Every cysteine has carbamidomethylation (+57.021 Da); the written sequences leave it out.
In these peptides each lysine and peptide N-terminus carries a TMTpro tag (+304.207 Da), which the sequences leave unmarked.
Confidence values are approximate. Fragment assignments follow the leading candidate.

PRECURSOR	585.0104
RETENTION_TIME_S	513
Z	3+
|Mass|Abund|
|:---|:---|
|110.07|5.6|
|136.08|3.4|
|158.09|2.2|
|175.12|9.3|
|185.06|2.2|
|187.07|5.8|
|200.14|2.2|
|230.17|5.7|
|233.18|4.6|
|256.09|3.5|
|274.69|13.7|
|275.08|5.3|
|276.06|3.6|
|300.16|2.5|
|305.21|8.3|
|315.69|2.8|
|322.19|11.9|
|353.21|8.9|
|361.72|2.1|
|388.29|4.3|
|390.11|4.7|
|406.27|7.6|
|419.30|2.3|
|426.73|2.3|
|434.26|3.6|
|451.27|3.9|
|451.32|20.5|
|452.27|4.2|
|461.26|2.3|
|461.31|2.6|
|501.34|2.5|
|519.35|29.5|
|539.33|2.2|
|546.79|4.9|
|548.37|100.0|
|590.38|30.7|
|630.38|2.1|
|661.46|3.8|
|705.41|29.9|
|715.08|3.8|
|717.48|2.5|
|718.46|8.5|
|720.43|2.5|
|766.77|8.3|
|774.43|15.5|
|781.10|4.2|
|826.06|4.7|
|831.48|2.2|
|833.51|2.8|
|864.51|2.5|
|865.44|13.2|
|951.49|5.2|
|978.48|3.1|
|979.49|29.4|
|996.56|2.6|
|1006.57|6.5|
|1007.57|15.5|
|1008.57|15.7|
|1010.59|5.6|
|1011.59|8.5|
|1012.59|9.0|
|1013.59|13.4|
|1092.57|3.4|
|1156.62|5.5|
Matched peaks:
mz,ion
451.32,y1
548.37,y2
274.69,y2 2+
661.46,y3
406.27,b1
519.35,b2
590.38,b3
705.41,b4
865.44,b5
979.49,b6
1092.57,b7
501.34,b2-H2O
951.49,a6
187.07,internal-AD
275.08,internal-CN
276.06,internal-DC
390.11,internal-DCN
305.21,tag ion
Proposed peptide: TLADCNLLPK (confidence 0.99)
Modifications: only the fixed ones
Chemical formula: C65[13C]14H135N15[15N]4O22S
Intensity explained: 56%
Bonds covered: 9 of 9
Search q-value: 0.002
Neutral mass: 1752.009 Da

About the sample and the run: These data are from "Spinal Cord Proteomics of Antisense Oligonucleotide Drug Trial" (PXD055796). The sample was obtained from Homo sapiens. Sample conditions: run type: fraction series; material: spinal cord tissue; extract: high-pH reversed-phase peptide fraction; fraction: 06. The peptides result from digestion with trypsin. Instrument: Orbitrap Astral (fragmentation by HCD).